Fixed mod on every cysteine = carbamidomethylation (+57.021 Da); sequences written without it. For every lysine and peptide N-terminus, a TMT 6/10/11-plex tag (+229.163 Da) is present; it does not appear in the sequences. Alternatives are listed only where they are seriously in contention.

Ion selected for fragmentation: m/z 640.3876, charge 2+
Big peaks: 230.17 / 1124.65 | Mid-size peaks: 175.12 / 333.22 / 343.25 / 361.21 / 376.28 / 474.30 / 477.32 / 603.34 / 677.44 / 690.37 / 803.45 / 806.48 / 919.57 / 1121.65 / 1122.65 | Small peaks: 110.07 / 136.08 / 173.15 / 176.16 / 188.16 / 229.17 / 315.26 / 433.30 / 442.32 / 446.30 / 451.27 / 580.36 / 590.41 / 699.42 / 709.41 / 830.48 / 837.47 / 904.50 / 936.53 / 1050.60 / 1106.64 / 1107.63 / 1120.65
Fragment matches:
- 376.28: y1 +K
- 477.32: y2 +T
- 590.41: y3 +L
- 677.44: y4 +S
- 806.48: y5 +E
- 919.57: y6 +I
- 361.21: b1 +M
- 474.30: b2 +I
- 603.34: b3 +E
- 690.37: b4 +S
- 803.45: b5 +L
- 904.50: b6 +T
- 333.22: a1
- 446.30: a2
- 230.17: intact tag
Interpretation: MIESLTK, 0.99
Monoisotopic mass: 1278.7623 Da; Error: -1.3 ppm; Explained intensity: 56%; Cleavages seen: 6 of 6; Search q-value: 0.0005; Observed mass: 1278.761 Da

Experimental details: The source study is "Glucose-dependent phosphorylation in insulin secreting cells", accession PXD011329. In terms of species, the sample is from Rattus norvegicus. Sample details: strain: INS-1E; material: cell lysate; medium: Krebs-Ringer bicarbonate HEPES buffer; multiplexed conditions: high glucose 16.7 mM and low glucose 2.5 mM at 5, 30 and 60 min. The sample was digested using trypsin. Data acquired on LTQ Orbitrap Elite.